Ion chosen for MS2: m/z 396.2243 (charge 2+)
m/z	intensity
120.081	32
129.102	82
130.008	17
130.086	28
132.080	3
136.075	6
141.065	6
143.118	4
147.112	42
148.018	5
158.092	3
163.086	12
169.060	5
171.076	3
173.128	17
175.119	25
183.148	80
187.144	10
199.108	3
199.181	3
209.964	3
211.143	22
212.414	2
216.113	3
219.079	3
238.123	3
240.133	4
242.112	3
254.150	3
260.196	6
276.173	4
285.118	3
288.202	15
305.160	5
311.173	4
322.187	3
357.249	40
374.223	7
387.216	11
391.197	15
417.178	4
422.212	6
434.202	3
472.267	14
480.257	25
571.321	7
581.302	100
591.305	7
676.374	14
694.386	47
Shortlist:
- PLTSAFR, probability 0.98
Elemental formula: C36H58N10O10 | Theoretical neutral mass: 790.4337 Da | Error: +0.4 ppm | Intensity explained: 48% | Species: Homo sapiens | Observed mass: 790.434 Da | Order not shown by the fragments: S4-A5
Marked peaks: 175.119 (y1), 322.187 (y2), 480.257 (y4), 581.302 (y5), 694.386 (y6), 211.143 (b2), 158.092 (y1-17), 305.160 (y2-17), 676.374 (y6-18), 183.148 (a2), 387.216 (precursor-18^2+), 120.081 (immonium F)

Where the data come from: Taxonomy: Homo sapiens. Enzymatic digestion was performed using trypsin. Acquisition instrument: Q Exactive.